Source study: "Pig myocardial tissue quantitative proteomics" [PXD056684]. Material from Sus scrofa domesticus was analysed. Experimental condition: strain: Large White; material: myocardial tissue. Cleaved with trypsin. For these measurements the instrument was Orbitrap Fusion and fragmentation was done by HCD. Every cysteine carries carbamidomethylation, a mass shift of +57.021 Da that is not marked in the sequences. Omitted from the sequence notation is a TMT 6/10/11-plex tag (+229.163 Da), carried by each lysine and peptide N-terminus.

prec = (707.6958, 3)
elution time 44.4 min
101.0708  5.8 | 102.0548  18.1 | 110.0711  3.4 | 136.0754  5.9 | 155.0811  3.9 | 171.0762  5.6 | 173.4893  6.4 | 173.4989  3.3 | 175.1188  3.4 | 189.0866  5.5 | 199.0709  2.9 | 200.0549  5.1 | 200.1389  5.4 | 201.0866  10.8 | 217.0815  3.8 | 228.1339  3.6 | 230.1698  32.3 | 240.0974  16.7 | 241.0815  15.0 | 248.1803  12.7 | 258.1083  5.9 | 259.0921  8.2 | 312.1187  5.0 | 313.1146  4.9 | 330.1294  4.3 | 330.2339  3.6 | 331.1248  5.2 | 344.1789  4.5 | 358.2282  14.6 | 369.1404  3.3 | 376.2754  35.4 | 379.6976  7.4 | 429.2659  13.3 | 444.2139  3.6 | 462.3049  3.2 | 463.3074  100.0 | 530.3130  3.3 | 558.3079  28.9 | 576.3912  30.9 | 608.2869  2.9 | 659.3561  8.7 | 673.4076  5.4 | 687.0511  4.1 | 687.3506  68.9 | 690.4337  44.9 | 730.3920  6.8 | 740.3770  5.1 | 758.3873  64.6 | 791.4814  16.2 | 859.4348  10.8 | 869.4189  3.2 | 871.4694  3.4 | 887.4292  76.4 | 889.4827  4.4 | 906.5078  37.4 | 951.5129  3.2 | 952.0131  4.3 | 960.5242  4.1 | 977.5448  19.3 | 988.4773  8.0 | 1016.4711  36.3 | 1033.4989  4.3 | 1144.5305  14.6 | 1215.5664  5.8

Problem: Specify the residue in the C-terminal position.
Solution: Lysine (K)

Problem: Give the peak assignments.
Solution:
- y1, 376.2754
- y2, 463.3074
- y3, 576.3912
- y4, 690.4337
- y5, 791.4814
- y6, 906.5078
- y7, 977.5448
- b1, 358.2282
- b2, 429.2659
- b3, 558.3079
- b4, 687.3506
- b5, 758.3873
- b6, 887.4292
- b7, 1016.4711
- b8, 1144.5305
- b9, 1215.5664
- y4-NH3, 673.4076
- y6-NH3, 889.4827
- y7-NH3, 960.5242
- b5-H2O, 740.3770
- b6-H2O, 869.4189
- a1, 330.2339
- a3, 530.3130
- a4, 659.3561
- a5, 730.3920
- a6, 859.4348
- a7, 988.4773
- internal-N[Deamidated]T-CO, 189.0866
- internal-N[Deamidated]T-H2O, 199.0709
- internal-NL-CO, 200.1389
- internal-AE, 201.0866
- internal-N[Deamidated]T, 217.0815
- internal-NL, 228.1339
- internal-EQ-H2O, 240.0974
- internal-EE-H2O, 241.0815
- internal-EQ, 258.1083
- internal-EE, 259.0921
- internal-AEE-H2O, 312.1187
- internal-N[Deamidated]TN-H2O, 313.1146
- internal-AEE, 330.1294
- internal-N[Deamidated]TN, 331.1248
- Q immonium, 101.0708
- E immonium, 102.0548
- whole tag, 230.1698

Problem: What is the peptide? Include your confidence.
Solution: QAEEAEEQAN[Deamidated]TNLSK
Estimated probability: 0.98

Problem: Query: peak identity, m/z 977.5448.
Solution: m/z 977.5448 is due to y7, that is, the last 7 residues (ANTNLSK), charge 1+.